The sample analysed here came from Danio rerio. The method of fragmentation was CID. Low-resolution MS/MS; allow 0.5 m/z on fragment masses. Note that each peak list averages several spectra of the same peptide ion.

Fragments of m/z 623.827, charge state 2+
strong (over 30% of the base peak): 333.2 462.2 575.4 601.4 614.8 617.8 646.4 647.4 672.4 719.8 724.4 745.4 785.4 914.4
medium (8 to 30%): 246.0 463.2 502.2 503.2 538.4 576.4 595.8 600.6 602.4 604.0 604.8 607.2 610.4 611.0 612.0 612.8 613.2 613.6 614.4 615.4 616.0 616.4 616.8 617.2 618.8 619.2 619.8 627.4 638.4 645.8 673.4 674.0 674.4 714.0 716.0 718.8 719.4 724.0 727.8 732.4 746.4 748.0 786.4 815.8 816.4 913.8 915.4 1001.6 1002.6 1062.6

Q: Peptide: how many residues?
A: Residue count: 12.

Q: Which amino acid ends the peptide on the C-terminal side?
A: Arginine (R).

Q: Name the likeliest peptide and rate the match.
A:
1. LADMAVAIESAR, 0.99

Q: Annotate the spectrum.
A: 246.0 = y2 | 333.2 = y3 | 462.2 = y4 | 575.4 = y5 | 646.4 = y6 | 745.4 = y7 | 816.4 = y8 | 1062.6 = y10 | 502.2 = b5 | 601.4 = b6 | 672.4 = b7 | 785.4 = b8 | 914.4 = b9 | 1001.6 = b10 | 614.8 = p-H2O^2 | 463.2 = y4+i | 576.4 = y5+i | 602.4 = b6+i | 647.4 = y6+i | 673.4 = b7+i | 746.4 = y7+i | 786.4 = b8+i | 915.4 = b9+i | 1002.6 = b10+i